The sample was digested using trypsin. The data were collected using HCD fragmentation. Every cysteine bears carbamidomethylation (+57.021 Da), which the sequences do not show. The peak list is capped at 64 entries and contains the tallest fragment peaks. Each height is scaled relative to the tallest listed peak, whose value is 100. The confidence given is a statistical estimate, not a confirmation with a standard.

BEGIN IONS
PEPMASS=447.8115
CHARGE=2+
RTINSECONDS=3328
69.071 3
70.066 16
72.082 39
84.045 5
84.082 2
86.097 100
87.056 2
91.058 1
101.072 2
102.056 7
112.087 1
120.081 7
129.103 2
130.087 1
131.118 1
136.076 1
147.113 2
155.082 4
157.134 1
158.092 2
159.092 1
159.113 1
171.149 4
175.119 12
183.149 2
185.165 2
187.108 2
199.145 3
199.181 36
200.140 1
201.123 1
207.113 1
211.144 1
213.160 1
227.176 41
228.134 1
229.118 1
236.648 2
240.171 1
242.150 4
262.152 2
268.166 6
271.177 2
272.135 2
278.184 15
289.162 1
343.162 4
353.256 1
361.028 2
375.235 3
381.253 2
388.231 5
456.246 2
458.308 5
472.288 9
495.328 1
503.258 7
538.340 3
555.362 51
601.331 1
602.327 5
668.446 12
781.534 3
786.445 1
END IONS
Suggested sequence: ILIPGILR - confident, 98%
Calculated mass: 893.6062 Da; Precursor mass error: +2.5 ppm; Explained intensity: 68%; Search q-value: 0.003; Precursor neutral mass: 893.608 Da; Order not shown by the fragments: G5-L7
What each peak is: 70.07 (imm. P); 86.10 (imm. L/I); 112.09 (imm. R-NH3); 155.08 (int. PG); 158.09 (y1-NH3); 175.12 (y1); 183.15 (int. IP-CO); 199.18 (a2); 211.14 (int. IP); 227.18 (b2); 268.17 (int. IPG); 271.18 (y2-NH3); 278.18 (y5++); 381.25 (int. LIPG); 458.31 (y4); 538.34 (y5-NH3); 555.36 (y5); 668.45 (y6); 781.53 (y7)